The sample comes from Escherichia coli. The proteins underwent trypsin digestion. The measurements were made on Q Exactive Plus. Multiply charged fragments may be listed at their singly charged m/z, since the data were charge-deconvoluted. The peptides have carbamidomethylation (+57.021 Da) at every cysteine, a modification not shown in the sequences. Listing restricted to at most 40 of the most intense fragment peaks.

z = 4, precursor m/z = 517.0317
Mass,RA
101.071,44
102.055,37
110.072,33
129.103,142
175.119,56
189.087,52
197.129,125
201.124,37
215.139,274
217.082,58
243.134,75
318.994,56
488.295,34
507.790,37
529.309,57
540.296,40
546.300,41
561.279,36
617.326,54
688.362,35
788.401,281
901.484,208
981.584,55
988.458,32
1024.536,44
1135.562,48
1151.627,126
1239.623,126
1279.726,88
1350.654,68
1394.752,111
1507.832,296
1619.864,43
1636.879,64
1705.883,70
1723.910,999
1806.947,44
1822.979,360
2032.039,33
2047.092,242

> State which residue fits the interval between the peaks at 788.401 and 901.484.
They sit 113.083 apart, and that matches leucine or isoleucine (L/I) (residue mass 113.084).

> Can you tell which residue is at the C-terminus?
Arginine, R.

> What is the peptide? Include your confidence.
#1 EIVSELDKHIIGQDNAKR [99%]

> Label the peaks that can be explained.
y1 = 175.119, y4 = 488.295, y7 = 788.401, y8 = 901.484, y9++ = 507.790, y10 = 1151.627, y11 = 1279.726, y12 = 1394.752, y13 = 1507.832, y14 = 1636.879, y14+++ = 546.300, y15 = 1723.910, y16 = 1822.979, b2 = 243.134, y14-NH3 = 1619.864, a1 = 102.055, a2 = 215.139, int SE-CO = 189.087, int SE = 217.082, Q immonium = 101.071, H immonium = 110.072

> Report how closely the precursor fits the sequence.
The computed m/z is 517.0314; the error is therefore +0.6 ppm.